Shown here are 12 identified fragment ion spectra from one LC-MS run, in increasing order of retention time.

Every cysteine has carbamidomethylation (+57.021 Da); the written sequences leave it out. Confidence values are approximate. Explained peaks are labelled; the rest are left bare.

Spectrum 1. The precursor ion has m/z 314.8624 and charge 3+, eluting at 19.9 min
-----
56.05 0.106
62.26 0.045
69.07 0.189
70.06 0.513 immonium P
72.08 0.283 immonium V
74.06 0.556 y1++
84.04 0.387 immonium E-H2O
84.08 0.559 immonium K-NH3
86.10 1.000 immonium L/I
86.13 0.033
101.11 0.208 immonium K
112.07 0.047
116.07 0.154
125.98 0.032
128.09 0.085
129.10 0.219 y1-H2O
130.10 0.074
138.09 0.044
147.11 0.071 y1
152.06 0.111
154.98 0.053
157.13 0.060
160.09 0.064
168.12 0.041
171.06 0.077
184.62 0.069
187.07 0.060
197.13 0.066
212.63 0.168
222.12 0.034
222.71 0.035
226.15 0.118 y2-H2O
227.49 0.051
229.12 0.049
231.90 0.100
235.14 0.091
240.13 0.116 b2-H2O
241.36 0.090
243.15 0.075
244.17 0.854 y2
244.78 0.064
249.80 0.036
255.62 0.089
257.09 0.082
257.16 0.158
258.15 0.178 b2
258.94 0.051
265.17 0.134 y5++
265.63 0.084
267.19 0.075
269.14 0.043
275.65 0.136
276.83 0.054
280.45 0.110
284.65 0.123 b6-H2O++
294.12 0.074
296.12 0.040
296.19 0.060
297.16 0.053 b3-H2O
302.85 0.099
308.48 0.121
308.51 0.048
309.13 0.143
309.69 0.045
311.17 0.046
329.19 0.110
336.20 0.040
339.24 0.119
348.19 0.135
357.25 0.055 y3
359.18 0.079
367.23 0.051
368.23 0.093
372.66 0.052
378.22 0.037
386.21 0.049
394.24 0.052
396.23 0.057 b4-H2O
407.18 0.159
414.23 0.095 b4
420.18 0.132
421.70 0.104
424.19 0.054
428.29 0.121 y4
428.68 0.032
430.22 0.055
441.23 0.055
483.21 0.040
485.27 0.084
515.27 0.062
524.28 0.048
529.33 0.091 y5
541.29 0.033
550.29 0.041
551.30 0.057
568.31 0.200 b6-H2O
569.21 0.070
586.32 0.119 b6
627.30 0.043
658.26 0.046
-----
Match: EKGVTAIPK (confidence 90%)

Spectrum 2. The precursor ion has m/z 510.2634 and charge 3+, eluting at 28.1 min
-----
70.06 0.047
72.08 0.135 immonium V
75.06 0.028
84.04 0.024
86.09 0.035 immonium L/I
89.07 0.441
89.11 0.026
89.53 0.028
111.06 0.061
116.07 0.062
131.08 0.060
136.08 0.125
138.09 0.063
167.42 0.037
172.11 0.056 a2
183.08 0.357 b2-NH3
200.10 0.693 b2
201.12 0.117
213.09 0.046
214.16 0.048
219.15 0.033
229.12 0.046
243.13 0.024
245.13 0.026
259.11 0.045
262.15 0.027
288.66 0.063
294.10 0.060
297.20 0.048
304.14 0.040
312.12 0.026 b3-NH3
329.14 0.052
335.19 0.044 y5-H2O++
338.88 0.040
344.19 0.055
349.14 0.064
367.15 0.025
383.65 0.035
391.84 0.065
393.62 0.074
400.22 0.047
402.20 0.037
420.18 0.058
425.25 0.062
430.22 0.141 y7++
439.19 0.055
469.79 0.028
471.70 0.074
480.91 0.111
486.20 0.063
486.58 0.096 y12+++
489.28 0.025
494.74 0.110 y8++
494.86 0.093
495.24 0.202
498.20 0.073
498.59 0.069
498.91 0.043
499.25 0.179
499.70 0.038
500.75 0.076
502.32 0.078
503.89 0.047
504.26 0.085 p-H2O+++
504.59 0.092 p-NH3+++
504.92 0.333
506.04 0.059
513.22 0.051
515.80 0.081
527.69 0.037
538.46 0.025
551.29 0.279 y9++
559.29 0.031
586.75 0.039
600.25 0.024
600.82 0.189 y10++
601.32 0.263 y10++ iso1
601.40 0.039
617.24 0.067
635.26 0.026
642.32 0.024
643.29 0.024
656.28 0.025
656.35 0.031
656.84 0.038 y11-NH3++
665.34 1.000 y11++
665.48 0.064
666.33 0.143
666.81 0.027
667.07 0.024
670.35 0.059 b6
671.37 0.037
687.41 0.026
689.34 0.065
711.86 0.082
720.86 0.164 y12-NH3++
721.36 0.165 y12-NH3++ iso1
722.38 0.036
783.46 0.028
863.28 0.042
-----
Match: AQEVIEGDREINR (confidence 90%)

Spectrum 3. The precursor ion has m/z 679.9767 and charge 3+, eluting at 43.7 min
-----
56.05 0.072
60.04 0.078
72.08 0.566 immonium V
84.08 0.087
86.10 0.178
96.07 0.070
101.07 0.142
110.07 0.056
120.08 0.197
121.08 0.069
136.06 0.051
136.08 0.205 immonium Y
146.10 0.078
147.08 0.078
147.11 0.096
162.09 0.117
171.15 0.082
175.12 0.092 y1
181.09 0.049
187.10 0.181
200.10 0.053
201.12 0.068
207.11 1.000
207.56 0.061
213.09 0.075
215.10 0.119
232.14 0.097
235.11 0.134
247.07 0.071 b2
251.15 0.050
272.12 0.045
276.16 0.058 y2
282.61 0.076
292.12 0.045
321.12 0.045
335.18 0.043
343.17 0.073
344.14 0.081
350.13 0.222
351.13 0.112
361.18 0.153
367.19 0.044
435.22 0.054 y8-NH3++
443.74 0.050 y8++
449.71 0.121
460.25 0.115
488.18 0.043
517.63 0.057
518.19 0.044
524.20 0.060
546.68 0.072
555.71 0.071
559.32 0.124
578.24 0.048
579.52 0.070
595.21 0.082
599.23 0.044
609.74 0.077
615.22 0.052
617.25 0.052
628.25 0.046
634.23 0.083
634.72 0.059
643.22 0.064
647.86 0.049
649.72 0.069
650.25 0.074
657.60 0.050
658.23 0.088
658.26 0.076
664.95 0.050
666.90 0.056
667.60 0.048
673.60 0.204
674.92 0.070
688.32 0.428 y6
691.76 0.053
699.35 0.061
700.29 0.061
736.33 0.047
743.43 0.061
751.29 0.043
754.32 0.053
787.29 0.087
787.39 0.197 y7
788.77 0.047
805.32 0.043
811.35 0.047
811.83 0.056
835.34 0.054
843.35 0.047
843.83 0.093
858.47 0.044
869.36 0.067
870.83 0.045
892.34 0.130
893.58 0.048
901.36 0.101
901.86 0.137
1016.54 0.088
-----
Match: MDAQGQETYQVVGEPETR (confidence 90%)
Probable co-eluting peptide: DVETGDAIVVEGR/2 at m/z 680.35, with 215.10 (b2) | 344.14 (b3) | 361.18 (y3) | 460.25 (y4) | 559.32 (y5) | 743.43 (y7)

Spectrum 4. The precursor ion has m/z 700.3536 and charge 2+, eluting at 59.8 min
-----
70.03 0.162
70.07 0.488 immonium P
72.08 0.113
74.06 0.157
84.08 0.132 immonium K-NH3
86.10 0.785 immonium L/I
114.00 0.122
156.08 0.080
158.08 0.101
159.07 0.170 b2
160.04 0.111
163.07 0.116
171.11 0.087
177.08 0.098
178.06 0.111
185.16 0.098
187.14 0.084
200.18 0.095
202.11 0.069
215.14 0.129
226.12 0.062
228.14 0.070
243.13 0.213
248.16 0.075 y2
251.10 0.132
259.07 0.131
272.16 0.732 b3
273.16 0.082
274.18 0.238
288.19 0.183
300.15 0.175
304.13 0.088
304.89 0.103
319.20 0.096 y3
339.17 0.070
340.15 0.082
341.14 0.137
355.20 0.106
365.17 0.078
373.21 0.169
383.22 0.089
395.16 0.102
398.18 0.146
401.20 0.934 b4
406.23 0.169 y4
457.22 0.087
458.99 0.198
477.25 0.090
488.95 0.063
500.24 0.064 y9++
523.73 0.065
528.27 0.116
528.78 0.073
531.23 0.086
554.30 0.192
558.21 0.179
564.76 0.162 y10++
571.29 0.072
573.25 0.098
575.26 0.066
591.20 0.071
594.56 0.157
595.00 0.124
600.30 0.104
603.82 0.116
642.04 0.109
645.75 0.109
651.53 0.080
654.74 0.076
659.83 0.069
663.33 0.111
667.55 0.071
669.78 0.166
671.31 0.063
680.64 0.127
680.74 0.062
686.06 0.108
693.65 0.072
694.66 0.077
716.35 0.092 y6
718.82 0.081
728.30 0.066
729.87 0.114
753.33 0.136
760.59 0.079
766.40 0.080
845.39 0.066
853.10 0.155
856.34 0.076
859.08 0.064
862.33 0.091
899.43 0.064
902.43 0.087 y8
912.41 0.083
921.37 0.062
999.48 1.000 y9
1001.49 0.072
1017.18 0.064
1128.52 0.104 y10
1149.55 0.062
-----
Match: TGLEPDAYFSATK (confidence 90%)

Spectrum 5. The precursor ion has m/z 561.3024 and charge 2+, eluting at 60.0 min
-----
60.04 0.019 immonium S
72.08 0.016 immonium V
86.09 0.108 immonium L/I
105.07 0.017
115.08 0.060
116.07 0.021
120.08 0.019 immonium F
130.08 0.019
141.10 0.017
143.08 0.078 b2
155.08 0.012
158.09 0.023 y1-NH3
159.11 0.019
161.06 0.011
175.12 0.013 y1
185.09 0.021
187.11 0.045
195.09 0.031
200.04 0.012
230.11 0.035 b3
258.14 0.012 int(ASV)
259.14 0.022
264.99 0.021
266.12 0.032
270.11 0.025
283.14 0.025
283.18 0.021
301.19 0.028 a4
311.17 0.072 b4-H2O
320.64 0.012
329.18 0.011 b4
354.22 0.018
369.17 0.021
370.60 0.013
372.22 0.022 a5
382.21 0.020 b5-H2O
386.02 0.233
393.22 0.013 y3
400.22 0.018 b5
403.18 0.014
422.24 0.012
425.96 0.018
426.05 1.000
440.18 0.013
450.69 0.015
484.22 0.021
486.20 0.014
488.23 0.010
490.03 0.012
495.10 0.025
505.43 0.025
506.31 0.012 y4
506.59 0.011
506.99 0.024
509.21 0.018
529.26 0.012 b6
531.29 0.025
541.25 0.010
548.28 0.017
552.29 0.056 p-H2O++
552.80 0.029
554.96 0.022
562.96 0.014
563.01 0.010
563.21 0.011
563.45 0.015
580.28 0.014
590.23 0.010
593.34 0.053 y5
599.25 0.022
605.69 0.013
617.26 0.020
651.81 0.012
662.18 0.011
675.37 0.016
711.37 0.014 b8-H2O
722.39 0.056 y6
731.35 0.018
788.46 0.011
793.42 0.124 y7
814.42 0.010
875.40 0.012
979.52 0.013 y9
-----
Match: AASVAESLFAR (confidence 99%)

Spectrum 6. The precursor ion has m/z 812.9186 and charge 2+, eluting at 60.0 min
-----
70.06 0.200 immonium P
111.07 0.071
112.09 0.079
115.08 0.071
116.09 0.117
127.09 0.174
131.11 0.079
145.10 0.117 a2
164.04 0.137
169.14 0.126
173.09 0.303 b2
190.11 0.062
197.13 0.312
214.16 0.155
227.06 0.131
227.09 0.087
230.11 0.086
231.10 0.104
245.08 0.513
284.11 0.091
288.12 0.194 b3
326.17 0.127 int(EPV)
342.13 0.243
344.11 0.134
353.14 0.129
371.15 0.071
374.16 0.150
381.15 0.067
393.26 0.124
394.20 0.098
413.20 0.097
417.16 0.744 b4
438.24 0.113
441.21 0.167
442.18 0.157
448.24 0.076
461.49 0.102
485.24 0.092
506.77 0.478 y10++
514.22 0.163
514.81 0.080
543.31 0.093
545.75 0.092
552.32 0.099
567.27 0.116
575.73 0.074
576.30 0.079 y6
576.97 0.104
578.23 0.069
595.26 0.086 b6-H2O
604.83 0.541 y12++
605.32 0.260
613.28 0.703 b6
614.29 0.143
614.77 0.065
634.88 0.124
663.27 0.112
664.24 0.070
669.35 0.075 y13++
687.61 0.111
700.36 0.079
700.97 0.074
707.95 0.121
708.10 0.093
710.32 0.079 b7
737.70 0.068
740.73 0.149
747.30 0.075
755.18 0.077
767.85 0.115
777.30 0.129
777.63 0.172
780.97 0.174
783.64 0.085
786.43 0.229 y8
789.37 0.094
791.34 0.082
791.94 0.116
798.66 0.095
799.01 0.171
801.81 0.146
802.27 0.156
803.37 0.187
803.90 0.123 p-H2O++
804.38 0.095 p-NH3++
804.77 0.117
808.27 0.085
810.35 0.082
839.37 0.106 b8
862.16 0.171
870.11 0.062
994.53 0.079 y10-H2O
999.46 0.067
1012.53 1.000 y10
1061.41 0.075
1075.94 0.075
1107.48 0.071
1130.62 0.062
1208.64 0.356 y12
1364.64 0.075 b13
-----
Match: TADEPVPEPIDLSGGK (confidence 90%)

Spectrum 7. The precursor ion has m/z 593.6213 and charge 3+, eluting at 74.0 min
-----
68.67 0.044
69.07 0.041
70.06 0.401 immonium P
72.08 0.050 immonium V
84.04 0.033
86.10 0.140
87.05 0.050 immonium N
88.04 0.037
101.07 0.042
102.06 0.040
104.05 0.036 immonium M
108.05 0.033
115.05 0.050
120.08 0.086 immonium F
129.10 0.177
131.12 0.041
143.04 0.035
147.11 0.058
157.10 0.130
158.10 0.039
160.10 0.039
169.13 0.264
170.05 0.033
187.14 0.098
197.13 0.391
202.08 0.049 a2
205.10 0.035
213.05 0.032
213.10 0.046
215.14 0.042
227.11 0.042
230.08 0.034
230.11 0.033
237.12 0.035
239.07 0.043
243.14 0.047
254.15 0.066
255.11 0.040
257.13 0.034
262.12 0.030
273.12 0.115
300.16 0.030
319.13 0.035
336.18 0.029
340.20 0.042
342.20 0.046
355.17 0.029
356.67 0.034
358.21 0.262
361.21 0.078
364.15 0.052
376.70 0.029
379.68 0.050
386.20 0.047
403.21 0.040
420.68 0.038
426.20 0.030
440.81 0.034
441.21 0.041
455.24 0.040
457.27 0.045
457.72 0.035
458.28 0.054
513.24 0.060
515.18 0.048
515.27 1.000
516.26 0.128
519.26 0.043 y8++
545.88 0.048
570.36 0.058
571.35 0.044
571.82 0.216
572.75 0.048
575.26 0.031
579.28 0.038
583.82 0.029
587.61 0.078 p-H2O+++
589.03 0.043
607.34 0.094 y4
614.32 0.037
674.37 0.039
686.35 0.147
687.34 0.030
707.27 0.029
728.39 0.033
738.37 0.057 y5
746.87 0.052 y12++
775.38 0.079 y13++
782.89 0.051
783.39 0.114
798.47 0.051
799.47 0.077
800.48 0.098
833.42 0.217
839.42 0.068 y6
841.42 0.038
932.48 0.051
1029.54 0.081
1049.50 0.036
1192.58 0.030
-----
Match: DNGSRPDPTTMFVWR (confidence 90%)

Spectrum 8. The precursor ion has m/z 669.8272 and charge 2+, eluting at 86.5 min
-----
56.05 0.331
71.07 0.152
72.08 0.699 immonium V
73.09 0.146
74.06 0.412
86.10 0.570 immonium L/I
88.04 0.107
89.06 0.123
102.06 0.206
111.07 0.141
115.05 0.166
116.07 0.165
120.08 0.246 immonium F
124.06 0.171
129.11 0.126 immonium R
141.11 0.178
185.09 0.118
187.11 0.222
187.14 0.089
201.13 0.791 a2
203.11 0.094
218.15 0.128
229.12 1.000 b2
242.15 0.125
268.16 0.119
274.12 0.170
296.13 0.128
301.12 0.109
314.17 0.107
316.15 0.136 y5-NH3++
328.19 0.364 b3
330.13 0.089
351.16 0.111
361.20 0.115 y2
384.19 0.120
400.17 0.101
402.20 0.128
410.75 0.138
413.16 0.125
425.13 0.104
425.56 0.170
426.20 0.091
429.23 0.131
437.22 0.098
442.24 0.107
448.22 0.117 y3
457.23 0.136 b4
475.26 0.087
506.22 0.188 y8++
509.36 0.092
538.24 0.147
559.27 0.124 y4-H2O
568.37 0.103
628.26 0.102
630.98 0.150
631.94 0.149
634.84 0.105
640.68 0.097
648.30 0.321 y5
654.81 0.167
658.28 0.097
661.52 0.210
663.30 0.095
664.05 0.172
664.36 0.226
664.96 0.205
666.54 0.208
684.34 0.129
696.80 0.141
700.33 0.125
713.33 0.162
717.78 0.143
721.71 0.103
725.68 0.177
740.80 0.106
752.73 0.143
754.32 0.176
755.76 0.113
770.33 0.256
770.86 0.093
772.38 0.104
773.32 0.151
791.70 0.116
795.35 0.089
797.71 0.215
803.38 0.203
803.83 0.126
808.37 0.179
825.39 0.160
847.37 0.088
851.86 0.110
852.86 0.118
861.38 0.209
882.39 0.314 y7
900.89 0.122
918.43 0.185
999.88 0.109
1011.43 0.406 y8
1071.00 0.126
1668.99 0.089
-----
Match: DLVESFAESWR (confidence 90%)

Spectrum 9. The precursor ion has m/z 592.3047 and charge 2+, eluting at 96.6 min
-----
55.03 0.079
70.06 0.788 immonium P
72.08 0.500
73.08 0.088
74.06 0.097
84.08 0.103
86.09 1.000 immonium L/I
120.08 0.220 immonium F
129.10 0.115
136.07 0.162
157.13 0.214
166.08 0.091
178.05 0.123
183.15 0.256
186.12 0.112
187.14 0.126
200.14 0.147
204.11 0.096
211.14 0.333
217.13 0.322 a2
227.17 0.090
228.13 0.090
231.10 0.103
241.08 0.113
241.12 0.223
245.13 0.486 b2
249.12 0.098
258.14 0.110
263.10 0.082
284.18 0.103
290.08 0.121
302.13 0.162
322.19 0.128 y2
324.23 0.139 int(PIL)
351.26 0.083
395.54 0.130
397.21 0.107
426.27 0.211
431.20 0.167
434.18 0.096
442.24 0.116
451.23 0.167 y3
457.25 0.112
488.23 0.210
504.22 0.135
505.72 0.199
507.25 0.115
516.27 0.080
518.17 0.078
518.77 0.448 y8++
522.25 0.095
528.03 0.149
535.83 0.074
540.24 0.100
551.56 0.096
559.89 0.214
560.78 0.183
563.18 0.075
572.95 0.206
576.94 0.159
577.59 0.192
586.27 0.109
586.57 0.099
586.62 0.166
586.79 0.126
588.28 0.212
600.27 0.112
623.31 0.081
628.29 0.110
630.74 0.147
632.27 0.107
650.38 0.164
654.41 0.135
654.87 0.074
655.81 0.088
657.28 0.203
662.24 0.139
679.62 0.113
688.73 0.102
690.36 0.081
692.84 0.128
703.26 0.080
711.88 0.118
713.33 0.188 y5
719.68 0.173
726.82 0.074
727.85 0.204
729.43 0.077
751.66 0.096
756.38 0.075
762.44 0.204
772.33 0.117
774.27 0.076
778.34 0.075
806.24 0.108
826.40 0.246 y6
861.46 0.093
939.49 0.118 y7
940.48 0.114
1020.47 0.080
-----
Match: FPILFDEFR (confidence 90%)

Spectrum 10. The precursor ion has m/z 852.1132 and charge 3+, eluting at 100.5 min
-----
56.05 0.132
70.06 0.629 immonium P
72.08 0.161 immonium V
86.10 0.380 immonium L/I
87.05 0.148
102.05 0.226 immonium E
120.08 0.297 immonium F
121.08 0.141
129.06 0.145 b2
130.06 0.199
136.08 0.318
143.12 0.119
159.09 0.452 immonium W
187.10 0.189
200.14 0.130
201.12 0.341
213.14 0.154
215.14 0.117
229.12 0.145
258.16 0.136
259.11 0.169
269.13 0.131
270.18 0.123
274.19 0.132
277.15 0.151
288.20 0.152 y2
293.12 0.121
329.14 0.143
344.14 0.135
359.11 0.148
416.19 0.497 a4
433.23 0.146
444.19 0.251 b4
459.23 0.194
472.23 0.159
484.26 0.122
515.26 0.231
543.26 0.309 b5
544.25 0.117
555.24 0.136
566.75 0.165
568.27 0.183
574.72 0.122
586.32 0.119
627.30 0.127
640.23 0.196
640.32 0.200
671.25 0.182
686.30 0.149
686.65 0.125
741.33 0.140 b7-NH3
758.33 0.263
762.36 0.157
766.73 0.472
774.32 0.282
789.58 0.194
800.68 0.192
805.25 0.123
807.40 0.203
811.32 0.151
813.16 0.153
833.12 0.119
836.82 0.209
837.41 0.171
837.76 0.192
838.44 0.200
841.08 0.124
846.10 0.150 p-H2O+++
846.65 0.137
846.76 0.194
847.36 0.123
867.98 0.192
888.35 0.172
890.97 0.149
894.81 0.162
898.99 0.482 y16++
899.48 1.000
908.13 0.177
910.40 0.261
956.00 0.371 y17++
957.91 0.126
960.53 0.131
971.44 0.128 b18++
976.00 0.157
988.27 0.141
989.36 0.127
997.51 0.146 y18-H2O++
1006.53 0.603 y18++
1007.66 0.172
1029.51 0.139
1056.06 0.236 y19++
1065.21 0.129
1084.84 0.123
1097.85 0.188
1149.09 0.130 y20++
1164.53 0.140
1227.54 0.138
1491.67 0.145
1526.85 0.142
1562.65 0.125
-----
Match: AGEWVTNPDFETTLHAGDVLLLR (confidence 90%)

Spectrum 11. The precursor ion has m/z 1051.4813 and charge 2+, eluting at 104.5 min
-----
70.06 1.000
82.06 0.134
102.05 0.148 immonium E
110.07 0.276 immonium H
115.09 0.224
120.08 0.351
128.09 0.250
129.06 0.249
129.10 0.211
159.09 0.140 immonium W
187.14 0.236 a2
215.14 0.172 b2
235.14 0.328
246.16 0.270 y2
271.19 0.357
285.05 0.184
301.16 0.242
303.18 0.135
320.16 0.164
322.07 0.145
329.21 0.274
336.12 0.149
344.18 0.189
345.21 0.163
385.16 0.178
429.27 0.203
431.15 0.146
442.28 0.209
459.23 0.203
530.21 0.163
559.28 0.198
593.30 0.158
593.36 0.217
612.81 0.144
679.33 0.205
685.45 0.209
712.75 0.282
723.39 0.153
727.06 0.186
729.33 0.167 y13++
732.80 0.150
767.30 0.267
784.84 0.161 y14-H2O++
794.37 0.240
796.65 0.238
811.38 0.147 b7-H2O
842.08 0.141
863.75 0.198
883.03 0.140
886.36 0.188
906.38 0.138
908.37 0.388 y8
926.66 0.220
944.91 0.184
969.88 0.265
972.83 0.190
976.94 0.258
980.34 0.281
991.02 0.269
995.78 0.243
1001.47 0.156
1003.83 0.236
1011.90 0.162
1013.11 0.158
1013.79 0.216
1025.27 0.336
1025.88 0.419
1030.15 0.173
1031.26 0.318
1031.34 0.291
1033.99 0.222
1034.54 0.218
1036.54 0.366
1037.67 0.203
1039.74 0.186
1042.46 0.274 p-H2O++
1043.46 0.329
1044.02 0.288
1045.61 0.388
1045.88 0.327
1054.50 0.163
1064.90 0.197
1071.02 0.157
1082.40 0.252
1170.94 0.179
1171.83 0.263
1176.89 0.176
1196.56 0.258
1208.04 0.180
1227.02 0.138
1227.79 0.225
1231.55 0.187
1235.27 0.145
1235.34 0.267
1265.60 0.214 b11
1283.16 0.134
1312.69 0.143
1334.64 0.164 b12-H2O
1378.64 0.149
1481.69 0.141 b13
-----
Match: ITWDEALDHIASEMEDAR (confidence 90%)

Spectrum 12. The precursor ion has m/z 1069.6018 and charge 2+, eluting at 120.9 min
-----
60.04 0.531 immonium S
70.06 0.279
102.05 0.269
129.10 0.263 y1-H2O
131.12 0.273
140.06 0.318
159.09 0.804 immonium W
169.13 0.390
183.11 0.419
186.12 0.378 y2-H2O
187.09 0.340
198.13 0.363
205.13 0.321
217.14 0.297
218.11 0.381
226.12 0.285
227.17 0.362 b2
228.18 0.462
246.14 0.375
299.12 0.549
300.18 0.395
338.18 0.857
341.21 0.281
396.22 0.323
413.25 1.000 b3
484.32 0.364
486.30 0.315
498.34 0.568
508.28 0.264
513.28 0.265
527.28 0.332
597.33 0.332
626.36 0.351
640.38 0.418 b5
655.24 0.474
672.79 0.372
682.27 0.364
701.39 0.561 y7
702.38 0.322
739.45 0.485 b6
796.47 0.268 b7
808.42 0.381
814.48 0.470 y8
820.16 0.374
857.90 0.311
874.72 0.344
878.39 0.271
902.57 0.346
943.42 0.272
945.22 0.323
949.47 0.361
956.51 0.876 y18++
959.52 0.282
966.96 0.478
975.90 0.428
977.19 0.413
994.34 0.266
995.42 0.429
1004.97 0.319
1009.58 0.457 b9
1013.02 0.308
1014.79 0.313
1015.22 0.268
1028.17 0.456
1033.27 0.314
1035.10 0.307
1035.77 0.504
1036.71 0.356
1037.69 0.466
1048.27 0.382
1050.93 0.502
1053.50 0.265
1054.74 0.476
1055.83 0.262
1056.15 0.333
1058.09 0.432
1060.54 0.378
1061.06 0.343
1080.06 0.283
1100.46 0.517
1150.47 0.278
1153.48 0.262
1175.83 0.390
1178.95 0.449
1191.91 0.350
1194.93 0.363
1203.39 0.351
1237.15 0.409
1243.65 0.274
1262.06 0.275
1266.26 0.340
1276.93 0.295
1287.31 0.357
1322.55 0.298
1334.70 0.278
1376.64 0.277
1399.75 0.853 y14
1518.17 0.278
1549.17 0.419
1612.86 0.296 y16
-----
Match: IIWINVGNVDSLIGALQQGK (confidence 90%)

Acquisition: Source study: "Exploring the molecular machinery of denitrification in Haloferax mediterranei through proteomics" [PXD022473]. The sample material stems from Haloferax mediterranei ATCC 33500. Membrane pellet solubilised with Triton X-100, enriched by DEAE-Sepharose then Q-Sepharose; TCA precipitation, reduction, alkylation, trypsin in-solution digestion, C18 desalting; Agilent 1290 LC with AdvanceBio peptide mapping column, 6550 QTOF, positive ESI, Auto MS/MS top 20. Sample conditions: strain: R-4 (ATCC 33500); material: membrane fraction (detergent micelles); genotype: wild type; treatment: anaerobic with 50 mM nitrate (denitrifying); time: 6 days anaerobic incubation; medium: 20% salt water with 0.5% yeast extract; extract: Triton X-100 solubilised membrane proteins; method: reversed-phase peptide LC, positive ESI QTOF, Auto MS/MS. Digestion: trypsin. Fragmentation technique: CID.